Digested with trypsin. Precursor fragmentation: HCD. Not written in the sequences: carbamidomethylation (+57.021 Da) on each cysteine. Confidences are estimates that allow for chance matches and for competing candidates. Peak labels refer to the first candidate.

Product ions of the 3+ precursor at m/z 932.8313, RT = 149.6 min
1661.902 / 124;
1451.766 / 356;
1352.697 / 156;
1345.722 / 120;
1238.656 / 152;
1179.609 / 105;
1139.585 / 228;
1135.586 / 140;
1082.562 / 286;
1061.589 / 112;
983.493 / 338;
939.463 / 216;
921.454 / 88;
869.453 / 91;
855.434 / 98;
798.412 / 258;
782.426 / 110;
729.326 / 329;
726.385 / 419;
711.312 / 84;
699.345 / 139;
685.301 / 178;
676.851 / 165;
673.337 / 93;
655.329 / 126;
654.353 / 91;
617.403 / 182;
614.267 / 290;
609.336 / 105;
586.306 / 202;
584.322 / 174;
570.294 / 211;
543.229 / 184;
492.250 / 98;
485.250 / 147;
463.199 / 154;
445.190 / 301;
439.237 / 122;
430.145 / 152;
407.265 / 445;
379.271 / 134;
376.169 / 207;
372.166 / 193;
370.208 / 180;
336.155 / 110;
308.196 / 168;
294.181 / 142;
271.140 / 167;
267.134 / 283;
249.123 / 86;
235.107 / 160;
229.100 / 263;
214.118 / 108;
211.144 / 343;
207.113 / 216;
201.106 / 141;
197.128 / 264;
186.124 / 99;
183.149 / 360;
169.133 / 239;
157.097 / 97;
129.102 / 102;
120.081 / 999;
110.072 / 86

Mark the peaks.
H immonium (110.072), F immonium (120.081), internal VG-28 (129.102), internal VG (157.097), internal VP-28 (169.133), internal PI-28 (183.149), internal VN-28 (186.124), internal VP (197.128), internal PM-28 (201.106), a2 (207.113), internal PI (211.144), internal VN (214.118), internal PM (229.100), b2 (235.107), y2-18 (249.123), y2 (267.134), internal GVN (271.140), internal PVP (294.181), internal PIP (308.196), y3-18 (336.155), internal VGVN (370.208), b3 (372.166), internal PMF (376.169), internal VPIP (407.265), internal PLPM (439.237), internal PMFS (463.199), b4 (485.250), b9(2+) (492.250), b11(2+) (570.294), b5 (584.322), internal PLPMF (586.306), y5-18 (614.267), internal PIPVPL (617.403), internal PLPMFS (673.337), b13(2+) (676.851), b6 (699.345), y6-18 (711.312), b14(2+) (726.385), y6 (729.326), b7 (798.412), b8 (855.434), y8-18 (921.454), y8 (939.463), b9 (983.493), b10 (1082.562), y10 (1135.586), b11 (1139.585), b12 (1238.656), y12 (1345.722), b13 (1352.697), b14 (1451.766), b16 (1661.902)

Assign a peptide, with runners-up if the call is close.
YAHLVDVGQVGVNVPIPVPLPMFSFT
Probability: 99%
Alternatives: -

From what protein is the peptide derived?
Methylmalonate-semialdehyde/malonate-semialdehyde dehydrogenase [acylating], mitochondrial (ALDH6A1, Q02252), residues 460 to 485.